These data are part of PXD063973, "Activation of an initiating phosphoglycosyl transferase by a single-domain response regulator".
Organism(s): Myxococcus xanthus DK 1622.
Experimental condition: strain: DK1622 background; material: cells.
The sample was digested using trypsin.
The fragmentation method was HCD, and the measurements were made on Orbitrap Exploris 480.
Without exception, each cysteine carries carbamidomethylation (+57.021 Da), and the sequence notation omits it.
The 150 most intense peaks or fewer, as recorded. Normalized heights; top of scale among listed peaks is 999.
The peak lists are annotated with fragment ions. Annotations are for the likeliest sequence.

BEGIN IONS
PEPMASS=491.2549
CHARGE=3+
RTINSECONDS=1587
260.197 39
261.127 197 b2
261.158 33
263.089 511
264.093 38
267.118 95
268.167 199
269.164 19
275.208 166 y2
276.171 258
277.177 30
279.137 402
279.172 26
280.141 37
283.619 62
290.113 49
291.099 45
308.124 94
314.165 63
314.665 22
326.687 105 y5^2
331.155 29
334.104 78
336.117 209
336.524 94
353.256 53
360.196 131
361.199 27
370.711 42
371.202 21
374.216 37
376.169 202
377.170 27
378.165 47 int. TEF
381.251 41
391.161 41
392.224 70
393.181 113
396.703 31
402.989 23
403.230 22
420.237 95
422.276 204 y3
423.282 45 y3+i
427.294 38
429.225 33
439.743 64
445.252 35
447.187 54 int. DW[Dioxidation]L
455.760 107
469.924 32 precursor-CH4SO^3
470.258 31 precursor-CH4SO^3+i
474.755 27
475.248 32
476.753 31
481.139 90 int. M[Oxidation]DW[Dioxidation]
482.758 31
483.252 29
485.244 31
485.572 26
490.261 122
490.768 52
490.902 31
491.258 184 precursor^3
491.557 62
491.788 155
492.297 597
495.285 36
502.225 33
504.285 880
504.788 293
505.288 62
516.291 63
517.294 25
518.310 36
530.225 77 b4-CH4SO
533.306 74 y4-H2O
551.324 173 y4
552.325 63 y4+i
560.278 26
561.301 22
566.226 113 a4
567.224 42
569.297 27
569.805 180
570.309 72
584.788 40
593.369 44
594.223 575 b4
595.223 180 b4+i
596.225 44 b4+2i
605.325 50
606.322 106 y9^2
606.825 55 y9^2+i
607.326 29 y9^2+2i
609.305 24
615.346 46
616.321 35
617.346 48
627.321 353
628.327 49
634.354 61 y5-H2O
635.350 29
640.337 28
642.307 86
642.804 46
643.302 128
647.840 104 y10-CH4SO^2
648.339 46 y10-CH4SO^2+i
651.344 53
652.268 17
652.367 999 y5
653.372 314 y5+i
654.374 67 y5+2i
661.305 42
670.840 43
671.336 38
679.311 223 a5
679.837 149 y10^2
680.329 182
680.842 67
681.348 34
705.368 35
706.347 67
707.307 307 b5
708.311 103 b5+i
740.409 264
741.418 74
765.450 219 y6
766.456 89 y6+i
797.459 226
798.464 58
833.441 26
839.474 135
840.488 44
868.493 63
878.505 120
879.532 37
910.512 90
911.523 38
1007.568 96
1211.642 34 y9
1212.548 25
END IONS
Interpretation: IM[Oxidation]DW[Dioxidation]LITEFKK
Conf.: 0.85
PTMs: oxidation on M2 and dioxidation on W4
Molecular formula: C68H106N14O20S
Theoretical neutral mass: 1470.7429 Da
Protein match: Chaperone protein DnaK (dnaK, A0AAE6KSK2)
Position in protein: 229-239
Taxon: Myxococcus xanthus
Observed mass: 1470.743 Da